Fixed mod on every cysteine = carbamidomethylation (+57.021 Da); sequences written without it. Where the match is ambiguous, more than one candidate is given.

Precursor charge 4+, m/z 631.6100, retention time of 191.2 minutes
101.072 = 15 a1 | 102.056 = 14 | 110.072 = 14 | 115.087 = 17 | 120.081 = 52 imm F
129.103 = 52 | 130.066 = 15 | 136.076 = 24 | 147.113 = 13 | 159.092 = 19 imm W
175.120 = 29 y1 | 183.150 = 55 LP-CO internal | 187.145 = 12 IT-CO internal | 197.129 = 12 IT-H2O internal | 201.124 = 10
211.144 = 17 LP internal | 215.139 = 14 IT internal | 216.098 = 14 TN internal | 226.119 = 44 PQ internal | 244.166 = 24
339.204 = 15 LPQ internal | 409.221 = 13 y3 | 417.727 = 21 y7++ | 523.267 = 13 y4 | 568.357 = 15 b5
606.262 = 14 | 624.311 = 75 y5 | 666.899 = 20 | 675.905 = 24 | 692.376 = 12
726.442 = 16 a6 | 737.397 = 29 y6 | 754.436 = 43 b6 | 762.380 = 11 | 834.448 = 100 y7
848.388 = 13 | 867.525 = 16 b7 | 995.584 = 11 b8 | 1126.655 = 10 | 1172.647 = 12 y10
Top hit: QRLLGWIQN[Deamidated]KLPQLPITNFSR, 50% / QRLLGWIQNKLPQ[Deamidated]LPITNFSR, 25% / QRLLGWIQNKLPQLPITNFSR picked at isotope +1, 20%
From protein: Filamin-A (FLNA, P21333) | Protein's organism: Homo sapiens | Neutral mass: 2522.411 Da

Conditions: Organism: Homo sapiens. Sample details: material: peripheral blood mononuclear cells; treatment: inflammatory stimulation; extract: nuclear proteins; method: Q Exactive LC-MS/MS. The protease used was trypsin. The spectra were recorded with HCD fragmentation.